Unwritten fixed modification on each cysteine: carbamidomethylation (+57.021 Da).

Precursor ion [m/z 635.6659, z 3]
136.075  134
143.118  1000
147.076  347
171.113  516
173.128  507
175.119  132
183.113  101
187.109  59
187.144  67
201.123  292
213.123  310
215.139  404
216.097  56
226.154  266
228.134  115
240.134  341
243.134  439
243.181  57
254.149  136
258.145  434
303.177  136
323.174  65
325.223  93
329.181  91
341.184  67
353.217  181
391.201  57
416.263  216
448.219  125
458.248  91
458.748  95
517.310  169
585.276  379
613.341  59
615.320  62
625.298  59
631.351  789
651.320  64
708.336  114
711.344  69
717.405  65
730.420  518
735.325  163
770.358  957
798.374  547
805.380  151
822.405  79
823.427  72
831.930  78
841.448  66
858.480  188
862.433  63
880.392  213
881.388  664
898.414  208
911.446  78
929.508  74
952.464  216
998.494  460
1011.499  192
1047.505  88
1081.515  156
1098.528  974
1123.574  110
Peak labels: 175.12 is y1+ +R, 303.18 is y3+ +AG, 416.26 is y4+ +L, 517.31 is y5+ +T, 631.35 is y6+ +N, 730.42 is y7+ +V, 858.48 is y8+ +Q, 929.51 is y9+ +A, 831.93 is y15++, 243.13 is b2+ +IE, 862.43 is b7+, 1047.51 is b9+ +NA, 613.34 is y6-H2O+, 841.45 is y8-NH3+, 823.43 is y15-NH3++, 215.14 is a2+, 329.18 is internal-NTL
Suggested sequence: IEFKTNENAQVNTLAGR
Confidence: firm
Also possible: none in contention
Formula: C81H133N25O28
Calculated monoisotopic mass: 1903.9752 Da
Error: +0.4 ppm
Matched intensity: 24%
From protein: 12S seed storage protein CRB (CRB, P15456)
Protein positions: 391-407
Organism: Arabidopsis thaliana
Observed mass: 1903.976 Da
Residues whose order the peaks leave open: I1-E2, F3-E7, A15-G16

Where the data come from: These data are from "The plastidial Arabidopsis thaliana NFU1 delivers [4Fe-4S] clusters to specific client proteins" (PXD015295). Taxonomy: Arabidopsis thaliana. Sample conditions: material: seedlings; time: 14 days; extract: anti-GFP co-immunoprecipitate. Proteolysis: trypsin. Measured on Q Exactive. These are deconvoluted peaks, so an ion of higher charge, the precursor included, can appear at its 1+ m/z.